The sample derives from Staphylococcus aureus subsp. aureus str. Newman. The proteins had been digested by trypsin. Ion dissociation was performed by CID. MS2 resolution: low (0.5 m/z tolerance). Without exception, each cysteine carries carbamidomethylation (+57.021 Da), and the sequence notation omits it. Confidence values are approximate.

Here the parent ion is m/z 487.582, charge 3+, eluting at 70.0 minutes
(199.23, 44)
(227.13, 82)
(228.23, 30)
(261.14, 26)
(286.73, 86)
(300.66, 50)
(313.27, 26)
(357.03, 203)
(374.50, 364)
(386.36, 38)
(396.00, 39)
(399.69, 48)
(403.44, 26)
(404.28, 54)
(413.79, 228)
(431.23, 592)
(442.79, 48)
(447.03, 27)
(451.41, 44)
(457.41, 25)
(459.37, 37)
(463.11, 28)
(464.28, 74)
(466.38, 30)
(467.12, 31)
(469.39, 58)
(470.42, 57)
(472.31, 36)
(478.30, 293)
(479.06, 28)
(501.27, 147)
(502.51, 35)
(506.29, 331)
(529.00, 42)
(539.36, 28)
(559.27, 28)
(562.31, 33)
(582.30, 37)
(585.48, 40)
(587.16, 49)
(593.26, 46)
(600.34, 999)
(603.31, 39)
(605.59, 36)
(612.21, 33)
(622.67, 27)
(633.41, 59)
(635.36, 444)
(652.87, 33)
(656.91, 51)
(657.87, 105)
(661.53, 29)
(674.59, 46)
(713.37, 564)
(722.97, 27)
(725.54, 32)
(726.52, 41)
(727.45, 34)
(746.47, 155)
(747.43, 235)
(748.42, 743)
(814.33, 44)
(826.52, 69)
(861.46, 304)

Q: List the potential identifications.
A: KCDPVILEPMMK
Assignment confidence: high, 99%

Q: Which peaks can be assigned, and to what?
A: b6++ = 357.03 | y6++ = 374.50 | b3 = 404.28 | b7++ = 413.79 | y7++ = 431.23 | b8++ = 478.30 | b4 = 501.27 | y4 = 506.29 | b5-H2O = 582.30 | b5 = 600.34 | y5 = 635.36 | b11++ or y11-H2O++ = 657.87 | b6 = 713.37 | y6 = 748.42 | b7 = 826.52 | y7 = 861.46

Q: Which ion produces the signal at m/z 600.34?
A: The ion at m/z 600.34 is b5, corresponding to the first 5 residues (KCDPV), charge 1+.

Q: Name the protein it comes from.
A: Elongation factor G (fusA, A6QEJ9), residues 595 to 606.

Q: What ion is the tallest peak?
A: m/z 600.34 is b5: the first 5 residues (KCDPV), charge 1+.